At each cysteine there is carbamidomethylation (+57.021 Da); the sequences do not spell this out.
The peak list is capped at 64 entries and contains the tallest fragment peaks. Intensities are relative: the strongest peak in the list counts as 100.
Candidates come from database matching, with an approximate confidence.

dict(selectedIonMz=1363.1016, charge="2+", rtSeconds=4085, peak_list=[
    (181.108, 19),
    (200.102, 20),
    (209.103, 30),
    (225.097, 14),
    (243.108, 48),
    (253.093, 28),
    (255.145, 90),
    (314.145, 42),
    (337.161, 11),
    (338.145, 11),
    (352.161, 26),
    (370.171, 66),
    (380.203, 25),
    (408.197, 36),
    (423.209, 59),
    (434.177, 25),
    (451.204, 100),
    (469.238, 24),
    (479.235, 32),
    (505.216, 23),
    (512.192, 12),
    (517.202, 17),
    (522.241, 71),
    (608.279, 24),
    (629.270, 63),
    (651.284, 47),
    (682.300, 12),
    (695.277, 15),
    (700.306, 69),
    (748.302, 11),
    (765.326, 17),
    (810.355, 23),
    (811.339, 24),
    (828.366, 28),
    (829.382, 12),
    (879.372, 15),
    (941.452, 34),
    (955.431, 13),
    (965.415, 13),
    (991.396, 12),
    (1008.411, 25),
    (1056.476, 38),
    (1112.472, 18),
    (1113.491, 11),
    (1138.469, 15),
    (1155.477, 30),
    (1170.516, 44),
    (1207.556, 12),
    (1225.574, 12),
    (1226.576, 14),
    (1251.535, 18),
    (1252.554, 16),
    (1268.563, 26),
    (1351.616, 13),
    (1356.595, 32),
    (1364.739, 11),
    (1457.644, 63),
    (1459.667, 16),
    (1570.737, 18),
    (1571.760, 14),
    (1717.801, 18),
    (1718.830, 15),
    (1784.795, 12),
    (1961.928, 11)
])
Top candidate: (carb)-AQAHAENNEFITWNDIQACVDHV
Conf.: 0.99
Alternative assignments: -
Mods: carbamylation on the N-terminus
Elemental formula: C116H169N35O40S
Monoisotopic mass: 2724.1987 Da
Mass error: -3.7 ppm
Explained intensity: 81%
Bond coverage: 20 of 22
Protein match: Ras GTPase-activating-like protein IQGAP1 (IQGAP1, P46940)
Protein's organism: Homo sapiens
Neutral mass: 2724.189 Da
Labelled peaks:
  181.108 AH-CO internal
  200.102 QA internal
  209.103 AH internal
  225.097 b_2-H2O
  243.108 b_2
  253.093 DH internal
  255.145 y_2
  314.145 b_3
  337.161 QAH internal
  338.145 HAE internal
  352.161 y_3-H2O
  370.171 y_3
  408.197 QAHA internal
  423.209 a_4
  434.177 b_4-NH3
  451.204 b_4
  469.238 y_4
  505.216 b_5-NH3
  512.192 CVDH internal
  517.202 TWND internal
  522.241 b_5
  629.270 y_5
  651.284 b_6
  682.300 y_6-H2O
  700.306 y_6
  748.302 b_7-NH3
  765.326 b_7
  810.355 y_7-H2O
  811.339 y_7-NH3
  828.366 y_7
  879.372 b_8
  941.452 y_8
  1008.411 b_9
  1056.476 y_9
  1155.477 b_10
  1170.516 y_10
  1251.535 b_11-NH3
  1268.563 b_11
  1356.595 y_11
  1457.644 y_12
  1570.737 y_13
  1717.801 y_14

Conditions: The specimen is from Homo sapiens. Fragmentation | HCD.